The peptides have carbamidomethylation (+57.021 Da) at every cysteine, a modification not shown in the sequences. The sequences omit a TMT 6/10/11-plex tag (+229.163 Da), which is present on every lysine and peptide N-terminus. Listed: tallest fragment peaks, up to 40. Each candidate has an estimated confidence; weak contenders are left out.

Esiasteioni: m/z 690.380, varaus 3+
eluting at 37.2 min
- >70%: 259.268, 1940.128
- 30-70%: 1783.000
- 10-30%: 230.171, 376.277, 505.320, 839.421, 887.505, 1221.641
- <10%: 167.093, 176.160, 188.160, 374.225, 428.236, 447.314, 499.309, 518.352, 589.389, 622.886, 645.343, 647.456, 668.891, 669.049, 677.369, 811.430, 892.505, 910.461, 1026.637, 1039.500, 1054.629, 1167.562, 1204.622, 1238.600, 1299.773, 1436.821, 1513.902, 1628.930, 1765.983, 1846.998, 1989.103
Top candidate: M[Oxidation]DVM[Oxidation]SKPLGDEK (90%)
Mods: oxidation on M1 and oxidation on M4; Calculated mass: 2068.1153 Da; Backbone bonds with an ion: 5 of 11; Protein match: Putative ATP-binding protein YdiF (ydiF, O05519); Protein positions: 299-310; Observed mass: 2068.118 Da; Residues whose order the peaks leave open: M1-S5, P7-L8, G9-D10
Fragment assignments:
- 376.277: y1
- 505.320: y2
- 677.369: y4
- 887.505: y6
- 622.886: y7 2+
- 1513.902: y10-CH4SO
- 1628.930: y11-CH4SO
- 428.236: b2-CH4SO
- 669.049: prec-CH4SO 3+
- 230.171: intact tag

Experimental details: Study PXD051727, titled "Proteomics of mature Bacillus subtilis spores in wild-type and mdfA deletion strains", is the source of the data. The analysed material came from Bacillus subtilis PY79. Experimental condition: strain: PY79; material: mature spores; extract: high pH reversed-phase peptide fraction; fraction: 3. For digestion, trypsin was used. The instrument used was Orbitrap Fusion.